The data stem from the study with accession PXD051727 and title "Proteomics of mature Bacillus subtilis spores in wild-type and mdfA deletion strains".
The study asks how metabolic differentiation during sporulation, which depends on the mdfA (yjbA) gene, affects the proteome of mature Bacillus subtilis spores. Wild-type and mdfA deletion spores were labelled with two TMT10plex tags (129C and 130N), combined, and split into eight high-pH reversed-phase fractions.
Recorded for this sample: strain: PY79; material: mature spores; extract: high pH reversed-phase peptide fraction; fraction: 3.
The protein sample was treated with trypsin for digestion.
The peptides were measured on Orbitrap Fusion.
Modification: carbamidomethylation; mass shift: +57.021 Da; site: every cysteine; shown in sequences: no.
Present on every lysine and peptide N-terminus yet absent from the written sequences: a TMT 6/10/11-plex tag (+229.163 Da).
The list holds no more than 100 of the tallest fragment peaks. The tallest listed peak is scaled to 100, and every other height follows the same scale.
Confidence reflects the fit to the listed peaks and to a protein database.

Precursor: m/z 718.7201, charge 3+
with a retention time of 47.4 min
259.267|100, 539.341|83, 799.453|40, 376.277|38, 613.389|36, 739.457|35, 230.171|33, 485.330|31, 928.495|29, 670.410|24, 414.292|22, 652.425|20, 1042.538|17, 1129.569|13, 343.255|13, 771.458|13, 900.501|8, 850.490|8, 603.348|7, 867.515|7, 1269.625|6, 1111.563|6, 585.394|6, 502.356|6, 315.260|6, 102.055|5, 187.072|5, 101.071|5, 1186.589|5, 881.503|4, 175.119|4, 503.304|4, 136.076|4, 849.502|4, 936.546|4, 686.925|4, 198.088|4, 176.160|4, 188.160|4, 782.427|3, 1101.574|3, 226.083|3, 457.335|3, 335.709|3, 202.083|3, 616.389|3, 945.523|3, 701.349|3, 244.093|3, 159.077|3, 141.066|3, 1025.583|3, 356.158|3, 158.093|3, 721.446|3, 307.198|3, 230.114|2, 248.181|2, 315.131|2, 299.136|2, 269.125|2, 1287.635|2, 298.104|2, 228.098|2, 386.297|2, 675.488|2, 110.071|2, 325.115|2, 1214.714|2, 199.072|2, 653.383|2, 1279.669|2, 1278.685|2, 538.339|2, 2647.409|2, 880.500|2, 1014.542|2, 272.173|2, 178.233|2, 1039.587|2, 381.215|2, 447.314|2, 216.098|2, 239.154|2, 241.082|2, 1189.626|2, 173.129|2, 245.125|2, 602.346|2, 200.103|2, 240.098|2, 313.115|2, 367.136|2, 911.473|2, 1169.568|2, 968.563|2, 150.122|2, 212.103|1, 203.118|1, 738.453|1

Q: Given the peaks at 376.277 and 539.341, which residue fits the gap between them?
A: The spacing of 163.064 matches tyrosine (Y), whose residue mass is 163.063.

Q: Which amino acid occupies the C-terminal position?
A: Lysine [K].

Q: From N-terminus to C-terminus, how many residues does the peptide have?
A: Peptide length = 16 residues.

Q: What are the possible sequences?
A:
1. LAAQGEENSGTQSIYK, probability 99%

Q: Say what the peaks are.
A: 376.277 y(1), 539.341 y(2), 652.425 y(3), 739.457 y(4), 867.515 y(5), 968.563 y(6), 1025.583 y(7), 343.255 b(1), 414.292 b(2), 485.330 b(3), 613.389 b(4), 670.410 b(5), 799.453 b(6), 928.495 b(7), 1042.538 b(8), 1129.569 b(9), 1186.589 b(10), 1287.635 b(11), 721.446 y(4)-18, 849.502 y(5)-18, 850.490 y(5)-17, 653.383 b(5)-17, 782.427 b(6)-17, 911.473 b(7)-17, 1111.563 b(9)-18, 1169.568 b(10)-17, 1269.625 b(11)-18, 315.260 a(1), 386.297 a(2), 457.335 a(3), 585.394 a(4), 771.458 a(6), 900.501 a(7), 1014.542 a(8), 1101.574 a(9), 141.066 internal GT-18, 159.077 internal GT, 187.072 internal GE, 198.088 internal QS-18, 200.103 internal AQ, 202.083 internal NS, 212.103 internal TQ-18, 216.098 internal QS, 226.083 internal EN-18, 230.114 internal TQ, 244.093 internal EN, 315.131 internal QGE, 101.071 immonium Q, 102.055 immonium E, 136.076 immonium Y, 230.171 intact tag

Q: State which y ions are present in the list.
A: y1, y2, y3, y4, y5, y6 and y7.

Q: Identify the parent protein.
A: Uncharacterized oxidoreductase YkwC (ykwC, O34948), residues 269 to 284.